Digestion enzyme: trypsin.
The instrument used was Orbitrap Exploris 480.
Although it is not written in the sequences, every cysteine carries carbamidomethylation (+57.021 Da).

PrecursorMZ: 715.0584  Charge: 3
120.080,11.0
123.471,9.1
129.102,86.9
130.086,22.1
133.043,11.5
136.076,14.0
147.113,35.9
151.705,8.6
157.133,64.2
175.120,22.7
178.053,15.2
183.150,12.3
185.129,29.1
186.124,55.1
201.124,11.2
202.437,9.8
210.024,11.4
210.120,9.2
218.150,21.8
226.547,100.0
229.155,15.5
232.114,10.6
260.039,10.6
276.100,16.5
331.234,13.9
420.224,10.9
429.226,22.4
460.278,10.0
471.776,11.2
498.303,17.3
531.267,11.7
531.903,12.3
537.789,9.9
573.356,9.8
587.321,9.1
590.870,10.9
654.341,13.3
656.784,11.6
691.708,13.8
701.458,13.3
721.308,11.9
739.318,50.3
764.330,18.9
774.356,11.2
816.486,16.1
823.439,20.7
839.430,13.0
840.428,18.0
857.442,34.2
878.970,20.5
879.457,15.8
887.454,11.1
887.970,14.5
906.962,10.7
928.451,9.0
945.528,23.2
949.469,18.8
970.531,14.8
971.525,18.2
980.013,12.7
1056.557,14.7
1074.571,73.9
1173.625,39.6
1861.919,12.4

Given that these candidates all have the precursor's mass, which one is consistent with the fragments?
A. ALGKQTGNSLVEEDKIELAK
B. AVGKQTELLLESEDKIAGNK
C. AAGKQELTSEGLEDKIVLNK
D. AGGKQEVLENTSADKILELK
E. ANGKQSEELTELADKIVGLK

The answer is A.

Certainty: confident
Peak annotations: 147.113 y1; 218.150 y2; 331.234 y3; 460.278 y4; 573.356 y5; 701.458 y6; 816.486 y7; 945.528 y8; 1074.571 y9; 537.789 y9^2; 1173.625 y10; 587.321 y10^2; 823.439 y15^2; 887.454 y16^2; 980.013 y18^2; 185.129 b2; 498.303 b5; 857.442 b9; 429.226 b9^2; 970.531 b10; 906.962 b17^2; 129.102 y1-H2O; 130.086 y1-NH3; 201.124 y2-NH3; 1056.557 y9-H2O; 971.525 y18-NH3^2; 839.430 b9-H2O; 840.428 b9-NH3; 420.224 b9-H2O^2; 157.133 a2; 186.124 int. GK